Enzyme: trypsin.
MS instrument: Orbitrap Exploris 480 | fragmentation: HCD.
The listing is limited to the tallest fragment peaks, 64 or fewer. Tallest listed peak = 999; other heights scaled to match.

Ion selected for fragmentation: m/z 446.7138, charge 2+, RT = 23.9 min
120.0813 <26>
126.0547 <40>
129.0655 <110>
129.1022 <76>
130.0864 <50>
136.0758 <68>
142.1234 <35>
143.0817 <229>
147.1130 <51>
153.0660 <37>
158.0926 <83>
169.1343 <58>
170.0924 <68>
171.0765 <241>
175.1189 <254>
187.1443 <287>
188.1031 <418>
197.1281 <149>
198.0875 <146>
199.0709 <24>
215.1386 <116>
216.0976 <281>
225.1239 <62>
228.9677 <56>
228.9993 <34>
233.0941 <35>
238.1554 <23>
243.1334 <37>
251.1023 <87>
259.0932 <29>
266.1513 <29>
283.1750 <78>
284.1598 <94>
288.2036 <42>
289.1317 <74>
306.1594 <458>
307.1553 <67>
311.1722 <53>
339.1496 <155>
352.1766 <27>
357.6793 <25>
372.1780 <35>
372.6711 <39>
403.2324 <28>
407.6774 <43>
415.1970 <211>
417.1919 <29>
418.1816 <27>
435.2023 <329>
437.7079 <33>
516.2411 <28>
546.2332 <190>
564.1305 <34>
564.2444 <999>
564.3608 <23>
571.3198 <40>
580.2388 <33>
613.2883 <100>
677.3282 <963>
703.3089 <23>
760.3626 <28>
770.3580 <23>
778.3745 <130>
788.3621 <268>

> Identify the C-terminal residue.
R = arginine.

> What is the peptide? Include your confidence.
NTLEEMR, probability 99%

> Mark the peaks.
158.0926  y1-NH3
175.1189  y1
187.1443  int(TL-CO)
188.1031  a2
197.1281  int(TL-H2O)
198.0875  b2-H2O
199.0709  b2-NH3
215.1386  int(TL)
216.0976  b2
225.1239  int(LE-H2O)
243.1334  int(LE)
259.0932  int(EE)
289.1317  y2-NH3
306.1594  y2
311.1722  b3-H2O
372.1780  int(LEE)
417.1919  y3-H2O
435.2023  y3
437.7079  p-H2O^2
546.2332  y4-H2O
564.2444  y4
677.3282  y5
760.3626  y6-H2O
778.3745  y6

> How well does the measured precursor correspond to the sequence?
Against the calculated m/z of 446.7133, the error is +1.2 ppm.

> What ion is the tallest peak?
m/z: 564.2444 | Ion: y4 | Description: the last 4 residues (EEMR), charge 1+

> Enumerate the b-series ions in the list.
b2.

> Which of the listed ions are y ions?
y1, y2, y3, y4, y5 and y6.